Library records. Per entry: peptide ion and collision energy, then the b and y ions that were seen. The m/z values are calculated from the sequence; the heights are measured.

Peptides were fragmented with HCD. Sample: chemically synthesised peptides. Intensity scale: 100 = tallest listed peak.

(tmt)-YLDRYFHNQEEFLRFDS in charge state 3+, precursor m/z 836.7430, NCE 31
> 221.077	12 y2
> 368.145	6 y3
> 389.226	35 b4++
> 393.234	29 b1
> 470.758	6 b5++
> 506.318	12 b2
> 524.246	18 y4
> 544.292	18 b6++
> 612.822	53 b7++
> 621.345	100 b3
> 669.843	53 b8++
> 711.326	18 y11++
> 733.873	35 b9++
> 784.399	59 y6
> 798.394	71 b10++
> 862.915	100 b11++
> 913.441	41 y7
> 936.449	53 b12++
> 944.442	65 y14++
> 992.991	29 b13++
> 1042.484	18 y8
> 1058.498	18 y16++
> 1170.543	18 y9
> 1284.585	18 y10

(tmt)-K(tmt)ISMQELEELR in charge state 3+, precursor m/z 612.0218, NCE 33
> 175.119	35 y1
> 288.203	100 y2
> 294.218	15 b1++
> 350.760	14 b2++
> 394.276	23 b3++
> 417.246	13 y3
> 459.796	16 b4++
> 523.825	24 b5++
> 546.288	7 y4
> 587.428	4 b1
> 588.347	67 b6++
> 644.889	39 b7++
> 659.372	16 y5
> 700.512	1 b2
> 709.410	61 b8++
> 773.931	85 b9++
> 787.544	2 b3
> 788.415	9 y6
> 830.473	9 b10++
> 916.473	6 y7
> 1047.514	6 y8
> 1134.546	8 y9
> 1175.686	2 b6
> 1247.630	5 y10

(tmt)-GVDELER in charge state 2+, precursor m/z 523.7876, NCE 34
> 175.119	100 y1
> 287.192	7 b1
> 304.162	4 y2
> 386.260	10 b2
> 417.246	33 y3
> 501.287	95 b3
> 546.288	77 y4
> 630.330	77 b4
> 661.315	7 y5
> 743.414	40 b5
> 760.384	3 y6
> 872.456	49 b6

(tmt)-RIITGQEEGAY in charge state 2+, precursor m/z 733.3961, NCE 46
> 182.081	100 y1
> 253.118	11 y2
> 385.758	18 b5++
> 386.271	53 b1
> 449.787	47 b6++
> 499.355	10 b2
> 514.309	41 b7++
> 578.830	16 b8++
> 607.341	5 b9++
> 612.439	7 b3
> 713.487	7 b4
> 770.509	43 b5
> 898.567	30 b6
> 1027.610	19 b7
> 1156.652	7 b8
> 1213.674	4 b9

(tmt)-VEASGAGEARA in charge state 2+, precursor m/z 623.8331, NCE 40
> 246.156	40 y2
> 317.193	100 y3
> 329.239	44 b1
> 458.281	42 b2
> 503.257	7 y5
> 529.318	19 b3
> 574.294	4 y6
> 579.309	17 b10++
> 616.350	15 b4
> 631.316	11 y7
> 673.372	35 b5
> 718.348	21 y8
> 744.409	35 b6
> 789.385	31 y9
> 801.430	43 b7
> 918.428	34 y10
> 930.473	44 b8
> 1001.510	9 b9

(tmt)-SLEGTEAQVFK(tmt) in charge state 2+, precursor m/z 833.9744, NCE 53
> 317.202	100 b1
> 376.276	19 y1
> 430.286	29 b2
> 523.344	10 y2
> 559.329	27 b3
> 616.350	17 b4
> 622.413	2 y3
> 717.398	11 b5
> 846.441	13 b6
> 917.478	4 b7
> 1045.536	1 b8

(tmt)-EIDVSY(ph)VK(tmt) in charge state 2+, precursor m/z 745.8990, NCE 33
> 359.213	63 b1
> 376.276	57 y1
> 403.207	1 y4++
> 472.297	37 b2
> 475.344	18 y2
> 587.324	100 b3
> 686.392	29 b4
> 718.374	11 y3
> 773.424	14 b5
> 805.406	33 y4
> 904.474	44 y5
> 1016.454	9 b6
> 1019.501	23 y6
> 1115.522	14 b7
> 1132.585	16 y7